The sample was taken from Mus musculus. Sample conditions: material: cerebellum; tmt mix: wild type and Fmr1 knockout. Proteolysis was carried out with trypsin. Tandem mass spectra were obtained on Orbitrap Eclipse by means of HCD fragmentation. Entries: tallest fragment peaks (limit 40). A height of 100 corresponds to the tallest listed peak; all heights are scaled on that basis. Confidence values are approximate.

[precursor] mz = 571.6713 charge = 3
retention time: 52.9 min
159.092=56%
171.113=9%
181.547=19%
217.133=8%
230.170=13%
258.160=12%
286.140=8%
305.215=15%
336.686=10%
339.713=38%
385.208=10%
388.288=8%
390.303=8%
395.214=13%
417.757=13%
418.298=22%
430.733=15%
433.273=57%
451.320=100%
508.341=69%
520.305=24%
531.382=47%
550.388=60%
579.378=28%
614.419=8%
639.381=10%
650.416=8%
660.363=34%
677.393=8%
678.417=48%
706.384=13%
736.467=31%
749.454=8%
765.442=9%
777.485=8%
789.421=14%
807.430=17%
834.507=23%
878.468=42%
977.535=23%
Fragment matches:
m/z 159.092: imm W
m/z 305.215: intact tag
m/z 451.320: y1
m/z 520.305: b2
m/z 550.388: y2
m/z 706.384: b3
m/z 736.467: y3
m/z 789.421: b4-H2O
m/z 807.430: b4
m/z 878.468: b5
m/z 977.535: b6
Hits:
1) (tmtpro)-SQWTAVWVK(tmtpro), 0.98
Mods: a TMTpro tag on the N-terminus and a TMTpro tag on K9; Molecular formula: C69[13C]14H127N15[15N]4O19; Backbone bonds with an ion: 7 of 8; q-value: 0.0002; Protein: Serine incorporator 1 (Serinc1, Q9QZI8); Residues: 418-426; Organism: Mus musculus; Precursor neutral mass: 1711.992 Da; Residues whose order the peaks leave open: S1-Q2